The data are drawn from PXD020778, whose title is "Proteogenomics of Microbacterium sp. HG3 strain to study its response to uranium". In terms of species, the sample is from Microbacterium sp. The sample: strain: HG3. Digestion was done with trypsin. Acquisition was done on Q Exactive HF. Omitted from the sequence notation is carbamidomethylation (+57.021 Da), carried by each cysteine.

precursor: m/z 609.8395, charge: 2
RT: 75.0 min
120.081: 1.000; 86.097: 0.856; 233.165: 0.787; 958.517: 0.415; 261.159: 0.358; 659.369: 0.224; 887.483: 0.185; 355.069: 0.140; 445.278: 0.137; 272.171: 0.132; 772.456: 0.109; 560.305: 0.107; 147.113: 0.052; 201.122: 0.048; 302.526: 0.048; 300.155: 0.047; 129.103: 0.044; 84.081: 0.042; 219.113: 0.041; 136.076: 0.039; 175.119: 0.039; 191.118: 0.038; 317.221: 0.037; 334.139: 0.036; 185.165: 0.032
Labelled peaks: [(84.08, "imm. K-NH3"), (86.10, "imm. L/I"), (120.08, "imm. F"), (129.10, "y1-H2O"), (147.11, "y1"), (191.12, "internal FA-CO"), (219.11, "internal FA"), (233.17, "a2"), (261.16, "b2"), (300.16, "internal ADI"), (317.22, "y3"), (334.14, "internal FAD"), (445.28, "y4"), (560.31, "b5"), (659.37, "b6"), (772.46, "y7"), (887.48, "y8"), (958.52, "y9")]
Suggested sequence: LFADIVDQAVK, very high, 99%
PTMs: none; Theoretical neutral mass: 1217.6656 Da; Precursor error: -0.9 ppm; Bond coverage: 8 of 10; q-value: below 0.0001; Order taken from the database: L1-F2, A9-V10